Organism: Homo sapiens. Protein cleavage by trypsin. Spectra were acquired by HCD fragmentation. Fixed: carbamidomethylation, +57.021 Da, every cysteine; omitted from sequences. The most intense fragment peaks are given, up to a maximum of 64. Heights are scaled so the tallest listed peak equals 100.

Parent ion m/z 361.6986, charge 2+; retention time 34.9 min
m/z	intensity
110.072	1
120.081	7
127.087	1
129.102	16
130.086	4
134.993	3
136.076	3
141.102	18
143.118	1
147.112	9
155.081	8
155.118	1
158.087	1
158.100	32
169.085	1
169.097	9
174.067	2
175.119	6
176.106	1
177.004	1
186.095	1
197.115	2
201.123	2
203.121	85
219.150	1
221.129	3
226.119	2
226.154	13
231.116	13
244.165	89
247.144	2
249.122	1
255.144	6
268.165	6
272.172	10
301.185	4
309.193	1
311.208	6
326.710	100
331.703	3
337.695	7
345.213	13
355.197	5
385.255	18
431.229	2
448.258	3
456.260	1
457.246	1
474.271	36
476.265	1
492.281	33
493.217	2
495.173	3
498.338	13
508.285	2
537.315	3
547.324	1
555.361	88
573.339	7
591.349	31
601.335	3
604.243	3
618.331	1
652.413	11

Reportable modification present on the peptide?
No modifications to list.

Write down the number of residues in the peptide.
6 amino acid residues.

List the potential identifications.
1. MVFTPK [99%]

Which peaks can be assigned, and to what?
y1 (147.112); y2 (244.165); y3 (345.213); y4 (492.281); y5 (591.349); b2 (231.116); y1-H2O (129.102); y1-NH3 (130.086); y2-H2O (226.154); y4-H2O (474.271); y5-H2O (573.339); a2 (203.121); internal VF-CO (219.150); internal FT-CO (221.129); internal VF (247.144); internal FT (249.122); imm. F (120.081)

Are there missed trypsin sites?
It has none.